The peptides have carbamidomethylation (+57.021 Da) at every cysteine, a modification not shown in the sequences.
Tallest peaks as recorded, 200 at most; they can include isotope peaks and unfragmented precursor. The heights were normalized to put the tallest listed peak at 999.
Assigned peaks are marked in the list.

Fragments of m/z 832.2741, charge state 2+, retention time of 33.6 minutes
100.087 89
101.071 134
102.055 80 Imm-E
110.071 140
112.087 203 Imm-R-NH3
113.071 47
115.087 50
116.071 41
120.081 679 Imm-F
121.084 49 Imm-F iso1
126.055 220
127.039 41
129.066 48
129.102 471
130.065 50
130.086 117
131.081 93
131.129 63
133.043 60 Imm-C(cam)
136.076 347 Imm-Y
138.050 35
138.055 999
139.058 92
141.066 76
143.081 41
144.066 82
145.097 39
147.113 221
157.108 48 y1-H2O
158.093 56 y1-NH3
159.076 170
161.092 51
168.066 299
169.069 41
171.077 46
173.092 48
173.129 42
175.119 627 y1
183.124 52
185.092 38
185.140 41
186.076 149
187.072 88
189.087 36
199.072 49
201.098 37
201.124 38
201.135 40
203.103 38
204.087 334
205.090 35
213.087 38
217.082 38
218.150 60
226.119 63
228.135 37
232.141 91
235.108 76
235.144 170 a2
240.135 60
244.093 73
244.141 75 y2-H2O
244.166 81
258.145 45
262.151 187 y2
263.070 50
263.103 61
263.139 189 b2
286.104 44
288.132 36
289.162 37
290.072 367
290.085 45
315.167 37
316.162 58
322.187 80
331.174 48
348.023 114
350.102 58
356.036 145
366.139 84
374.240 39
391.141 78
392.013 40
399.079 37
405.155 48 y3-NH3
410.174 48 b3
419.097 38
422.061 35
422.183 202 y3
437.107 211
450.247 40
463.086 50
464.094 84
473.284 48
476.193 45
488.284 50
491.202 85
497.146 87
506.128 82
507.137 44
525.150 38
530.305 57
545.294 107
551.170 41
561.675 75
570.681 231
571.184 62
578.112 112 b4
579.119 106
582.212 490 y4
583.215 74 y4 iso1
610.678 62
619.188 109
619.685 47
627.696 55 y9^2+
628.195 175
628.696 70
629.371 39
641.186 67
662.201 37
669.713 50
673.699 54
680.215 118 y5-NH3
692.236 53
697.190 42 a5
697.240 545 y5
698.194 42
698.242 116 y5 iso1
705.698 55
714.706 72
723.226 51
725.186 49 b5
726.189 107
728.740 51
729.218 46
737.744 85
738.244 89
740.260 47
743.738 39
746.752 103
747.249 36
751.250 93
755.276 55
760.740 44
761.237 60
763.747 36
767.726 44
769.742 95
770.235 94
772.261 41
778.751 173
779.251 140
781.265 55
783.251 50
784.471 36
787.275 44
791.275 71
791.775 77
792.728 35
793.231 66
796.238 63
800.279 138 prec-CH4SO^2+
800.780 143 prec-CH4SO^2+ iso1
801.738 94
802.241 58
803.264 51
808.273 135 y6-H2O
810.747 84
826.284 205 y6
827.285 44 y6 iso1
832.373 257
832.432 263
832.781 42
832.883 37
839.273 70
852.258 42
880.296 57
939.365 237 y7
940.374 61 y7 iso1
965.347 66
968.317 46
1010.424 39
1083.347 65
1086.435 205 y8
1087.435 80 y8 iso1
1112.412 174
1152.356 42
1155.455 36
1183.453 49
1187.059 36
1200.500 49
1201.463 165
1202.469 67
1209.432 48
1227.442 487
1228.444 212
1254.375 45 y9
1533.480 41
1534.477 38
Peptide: VYM[+15.9949]DFLEDCCSR and an iron(III) ion in place of three protons (+52.911 Da), position not fixed by the fragments
ID confidence: 90%
Protein's organism: Mus musculus | Neutral mass: 1662.534 Da

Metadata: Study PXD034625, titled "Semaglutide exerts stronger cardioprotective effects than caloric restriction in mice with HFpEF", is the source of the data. The biological material was derived from Mus musculus. Experimental condition: material: blood plasma. Protease used: trypsin. Fragmentation was carried out by HCD.